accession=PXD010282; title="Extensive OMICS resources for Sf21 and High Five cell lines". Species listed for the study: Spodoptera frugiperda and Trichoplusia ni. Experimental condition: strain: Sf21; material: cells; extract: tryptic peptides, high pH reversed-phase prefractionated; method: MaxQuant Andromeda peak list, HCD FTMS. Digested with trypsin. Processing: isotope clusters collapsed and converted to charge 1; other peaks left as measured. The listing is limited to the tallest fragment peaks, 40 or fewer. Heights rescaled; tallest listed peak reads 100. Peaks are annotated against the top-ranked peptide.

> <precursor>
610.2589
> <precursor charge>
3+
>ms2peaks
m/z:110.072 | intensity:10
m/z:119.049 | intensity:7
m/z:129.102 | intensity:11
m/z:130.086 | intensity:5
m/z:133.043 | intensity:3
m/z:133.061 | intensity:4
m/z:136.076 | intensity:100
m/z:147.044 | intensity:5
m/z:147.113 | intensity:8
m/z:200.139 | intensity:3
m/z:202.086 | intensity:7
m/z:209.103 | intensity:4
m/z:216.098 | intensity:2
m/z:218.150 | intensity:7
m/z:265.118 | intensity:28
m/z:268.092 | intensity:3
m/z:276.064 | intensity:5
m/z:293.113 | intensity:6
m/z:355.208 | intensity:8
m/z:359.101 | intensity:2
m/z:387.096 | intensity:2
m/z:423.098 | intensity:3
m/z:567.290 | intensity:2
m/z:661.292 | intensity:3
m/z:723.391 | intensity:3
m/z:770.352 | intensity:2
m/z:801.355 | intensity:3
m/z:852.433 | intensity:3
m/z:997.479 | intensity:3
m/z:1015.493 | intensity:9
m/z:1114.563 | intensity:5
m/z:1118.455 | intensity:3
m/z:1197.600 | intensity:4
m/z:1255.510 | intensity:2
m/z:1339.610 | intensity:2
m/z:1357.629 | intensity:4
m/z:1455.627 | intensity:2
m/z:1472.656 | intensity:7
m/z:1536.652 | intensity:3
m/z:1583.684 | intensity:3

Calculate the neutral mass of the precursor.
1827.755 Da, from (m/z − 1.00728) × 3.

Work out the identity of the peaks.
y1 +K at 147.113, y2 +A at 218.150, y3 +H at 355.208, y5 +PD at 567.290, y6 +R at 723.391, y7 +E at 852.433, y8 +Y at 1015.493, y9 +V at 1114.563, y12 +DC[+57.0215]M[+15.9949] at 1536.652, b2 +YE at 293.113, y1-H2O at 129.102, y1-NH3 at 130.086, y2-H2O at 200.139, y8-H2O at 997.479, y10-CH4SO at 1197.600, y11-CH4SO at 1357.629, y12-CH4SO at 1472.656, a2 at 265.118, internal HA at 209.103, internal DC[+57.0215] at 276.064, internal DC[+57.0215]M[+15.9949] at 423.098, immonium H at 110.072, immonium C(cam) at 133.043, immonium Y at 136.076

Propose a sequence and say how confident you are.
YEDC[+57.0215]M[+15.9949]VYERPDHAK (very high)

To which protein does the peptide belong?
NADH dehydrogenase [ubiquinone] 1 beta subcomplex subunit 10 (LOC118263952, A0A2H1WLI3, Spodoptera frugiperda), residues 92 to 105.

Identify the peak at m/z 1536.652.
Identity of m/z 1536.652: y12 - the last 12 residues (DCMVYERPDHAK), charge 1+.